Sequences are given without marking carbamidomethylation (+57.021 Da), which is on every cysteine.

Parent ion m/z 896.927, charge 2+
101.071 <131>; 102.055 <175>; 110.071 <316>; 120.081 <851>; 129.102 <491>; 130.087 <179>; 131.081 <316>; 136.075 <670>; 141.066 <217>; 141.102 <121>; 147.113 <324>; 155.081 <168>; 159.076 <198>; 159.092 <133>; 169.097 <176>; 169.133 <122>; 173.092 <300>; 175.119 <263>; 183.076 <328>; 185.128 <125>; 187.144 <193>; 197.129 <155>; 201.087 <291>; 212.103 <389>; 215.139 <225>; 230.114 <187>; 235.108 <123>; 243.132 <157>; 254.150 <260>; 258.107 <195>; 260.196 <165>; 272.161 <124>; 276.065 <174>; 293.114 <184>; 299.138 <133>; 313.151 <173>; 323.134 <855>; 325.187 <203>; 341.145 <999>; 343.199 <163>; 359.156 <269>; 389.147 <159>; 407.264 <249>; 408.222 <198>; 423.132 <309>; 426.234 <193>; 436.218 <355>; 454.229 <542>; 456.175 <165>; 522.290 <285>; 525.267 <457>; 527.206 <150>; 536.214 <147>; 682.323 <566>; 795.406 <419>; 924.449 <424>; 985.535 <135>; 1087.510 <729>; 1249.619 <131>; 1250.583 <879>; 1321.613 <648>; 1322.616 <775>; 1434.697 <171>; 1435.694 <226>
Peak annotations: 147.113 = y1 +K; 260.196 = y2 +L; 407.264 = y3 +F; 522.290 = y4 +D; 682.323 = y5 +C; 795.406 = y6 +I; 924.449 = y7 +E; 1087.510 = y8 +Y; 1250.583 = y9 +Y; 1321.613 = y10 +A; 1434.697 = y11 +L; 201.087 = b2 +EA; 258.107 = b3 +G; 359.156 = b4 +T; 129.102 = y1-H2O; 130.087 = y1-NH3; 183.076 = b2-H2O; 341.145 = b4-H2O; 454.229 = b5-H2O; 525.267 = b6-H2O; 102.055 = a1; 173.092 = a2; 230.114 = a3; 131.081 = internal GT-CO; 141.066 = internal GT-H2O; 159.076 = internal GT; 185.128 = internal LA; 187.144 = internal TL-CO; 197.129 = internal TL-H2O; 215.139 = internal TL; 235.108 = internal AY; 243.132 = internal EI; 254.150 = internal GTL-H2O; 272.161 = internal GTL; 276.065 = internal CD; 293.114 = internal YE; 343.199 = internal AGTL; 389.147 = internal ICD; 423.132 = internal CDF; 456.175 = internal YYE; 536.214 = internal ICDF; 120.081 = F immonium; 136.075 = Y immonium; 1322.616 = y10 M+1; 1435.694 = y11 M+1
ID: EAGTLAYYEICDFLK [secure]
Mods: only the fixed ones
Formula: C82H121N17O26S
Calculated mass: 1791.8389 Da
Intensity explained: 78%
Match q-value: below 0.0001
Protein match: Chitinase-3-like protein 1 (Chi3l1, Q61362)
Location: 299-313
Neutral mass: 1791.839 Da

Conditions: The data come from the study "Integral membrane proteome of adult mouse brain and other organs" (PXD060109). The sample was taken from Mus musculus. Sample details: genotype: wild type; material: lung; extract: integral membrane fraction (carbonate-extracted); time: adult. Digestion: trypsin.